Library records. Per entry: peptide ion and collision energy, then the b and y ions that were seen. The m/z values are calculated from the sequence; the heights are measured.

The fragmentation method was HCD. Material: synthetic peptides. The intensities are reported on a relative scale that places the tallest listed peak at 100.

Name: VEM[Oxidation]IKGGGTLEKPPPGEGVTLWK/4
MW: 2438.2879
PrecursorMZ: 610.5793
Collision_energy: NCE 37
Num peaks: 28
147.113 51 y1
229.118 54 b2
333.192 87 y2
376.154 32 b3
446.276 22 y3
489.238 9 b4
493.769 18 y9^2
542.295 100 y10^2
547.324 51 y4
590.822 89 y11^2
646.392 6 y5
654.869 7 y12^2
665.347 3 b20^3
674.354 5 b6
703.414 34 y6
719.390 4 y13^2
731.376 4 b7
788.397 7 b8
804.427 5 b16^2
832.456 11 y7
889.478 39 y8
897.459 7 b18^2
911.989 4 y18^2
986.531 65 y9
1002.529 6 b10
1083.583 65 y10
1131.571 3 b11
1180.636 55 y11

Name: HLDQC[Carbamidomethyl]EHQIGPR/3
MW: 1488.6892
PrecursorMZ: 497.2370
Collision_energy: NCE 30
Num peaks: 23
175.119 14 y1
251.150 67 b2
272.172 10 y2
329.193 71 y3
354.201 29 y6^2
366.177 24 b3
442.277 81 y4
460.688 38 b7^2
494.236 10 b4
498.738 19 y8^2
524.717 48 b8^2
562.767 19 y9^2
570.336 86 y5
581.259 10 b9^2
609.770 5 b10^2
620.280 100 y10^2
654.266 10 b5
676.822 81 y11^2
707.395 38 y6
783.309 33 b6
836.437 14 y7
920.368 10 b7
996.468 14 y8

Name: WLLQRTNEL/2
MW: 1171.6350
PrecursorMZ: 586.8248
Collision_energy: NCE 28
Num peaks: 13
132.102 3 y1
300.171 29 b2
413.255 3 b3
437.243 2 y7^2
521.277 6 b8^2
632.336 9 y5
697.414 2 b5
760.395 29 y6
798.462 2 b6
873.479 100 y7
912.505 5 b7
986.563 28 y8
1041.548 7 b8

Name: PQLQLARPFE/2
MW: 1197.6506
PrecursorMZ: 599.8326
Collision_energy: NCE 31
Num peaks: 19
148.060 2 y1
226.119 100 b2
295.129 2 y2
339.203 27 b3
392.182 17 y3
404.245 4 b7^2
452.772 2 b8^2
467.261 12 b4
526.306 6 b9^2
548.283 13 y4
551.306 2 y9^2
580.345 4 b5
619.320 29 y5
651.382 3 b6
732.404 31 y6
807.484 12 b7
860.462 42 y7
973.547 79 y8
1101.605 13 y9

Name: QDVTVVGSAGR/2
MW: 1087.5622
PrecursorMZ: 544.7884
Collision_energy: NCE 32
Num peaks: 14
175.119 5 y1
232.140 2 y2
244.093 32 b2
303.178 3 y3
343.161 21 b3
390.210 7 y4
444.209 5 b4
447.231 73 y5
543.277 2 b5
546.299 100 y6
645.368 41 y7
746.416 69 y8
845.484 29 y9
960.511 9 y10

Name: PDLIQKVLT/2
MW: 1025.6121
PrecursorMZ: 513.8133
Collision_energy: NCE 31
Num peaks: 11
120.066 23 y1
213.087 100 b2
233.150 27 y2
326.171 74 b3
439.255 11 b4
454.284 14 b8^2
460.313 16 y4
567.314 21 b5
588.372 15 y5
794.477 35 b7
929.567 11 y8

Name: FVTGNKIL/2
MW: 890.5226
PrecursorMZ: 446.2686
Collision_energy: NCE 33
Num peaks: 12
132.102 52 y1
245.186 7 y2
247.144 79 b2
323.200 3 y6^2
348.192 8 b3
373.281 22 y3
519.256 5 b5
544.345 18 y5
645.393 100 y6
647.351 11 b6
744.461 15 y7
760.435 11 b7

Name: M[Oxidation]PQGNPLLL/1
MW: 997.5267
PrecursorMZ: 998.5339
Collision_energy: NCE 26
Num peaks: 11
245.095 5 b2
373.154 16 b3
430.175 6 b4
455.323 35 y4
544.218 100 b5
569.366 6 y5
626.387 4 y6
641.271 5 b6
754.355 33 b7
851.499 8 y8
867.439 77 b8

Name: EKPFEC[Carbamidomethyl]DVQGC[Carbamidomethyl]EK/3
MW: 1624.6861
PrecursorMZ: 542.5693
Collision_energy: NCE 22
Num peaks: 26
147.113 3 y1
247.107 1 y4^2
258.145 3 b2
276.155 2 y2
311.137 16 y5^2
360.671 10 y6^2
396.173 2 b6^2
418.184 2 y7^2
436.186 3 y3
453.687 8 b7^2
493.208 73 y4
498.200 12 y8^2
502.266 2 b4
503.221 14 b8^2
562.721 2 y9^2
567.250 8 b9^2
621.266 100 y5
631.309 4 b5
675.776 3 b11^2
684.782 36 y11^2
720.334 15 y6
791.339 2 b6
835.361 10 y7
906.366 19 b7
995.392 2 y8
1005.435 7 b8

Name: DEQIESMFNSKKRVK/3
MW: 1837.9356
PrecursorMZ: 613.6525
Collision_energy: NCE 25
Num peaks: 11
147.113 3 y1
245.077 30 b2
373.135 36 b3
486.219 9 b4
503.811 4 y8^2
569.332 9 y9^2
612.848 40 y10^2
615.262 3 b5
677.369 100 y11^2
733.911 89 y12^2
797.940 52 y13^2

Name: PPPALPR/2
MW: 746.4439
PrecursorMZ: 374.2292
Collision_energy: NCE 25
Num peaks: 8
195.113 6 b2
272.172 2 y2
277.176 25 y5^2
325.703 100 y6^2
385.256 2 y3
456.293 6 y4
553.346 60 y5
650.398 23 y6